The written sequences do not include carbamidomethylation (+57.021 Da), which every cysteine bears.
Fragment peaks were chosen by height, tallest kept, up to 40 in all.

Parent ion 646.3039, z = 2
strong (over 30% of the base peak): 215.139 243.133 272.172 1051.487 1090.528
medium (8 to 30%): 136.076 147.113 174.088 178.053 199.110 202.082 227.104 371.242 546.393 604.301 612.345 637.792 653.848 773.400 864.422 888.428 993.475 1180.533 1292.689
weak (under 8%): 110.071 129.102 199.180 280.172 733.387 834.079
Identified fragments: 147.113 y1 +K, 733.387 y6, 864.422 y7 +M, 993.475 y8 +E, 1090.528 y9 +P, 202.082 b2 +NS, 129.102 y1-18, 174.088 a2, 637.792 precursor-17(2+)
Proposed peptide: NSPEMWSEAIK
Certainty: 99%
Modifications: none
Calculated monoisotopic mass: 1290.5914 Da
Mass error: +1.4 ppm
Intensity explained: 32%
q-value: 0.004
Observed mass: 1290.593 Da
Termini: one end was not made by the enzyme

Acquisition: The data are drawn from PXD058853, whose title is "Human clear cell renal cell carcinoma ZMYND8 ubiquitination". Source species: Homo sapiens. The sample: strain: HEK293T; material: cell lysate immunoprecipitate; genotype: overexpression of tagged ZMYND8, ubiquitin and SPOP. Proteins were digested with trypsin. Acquisition was done on LTQ Orbitrap Elite. Processing: isotope clusters collapsed and converted to charge 1; other peaks left as measured.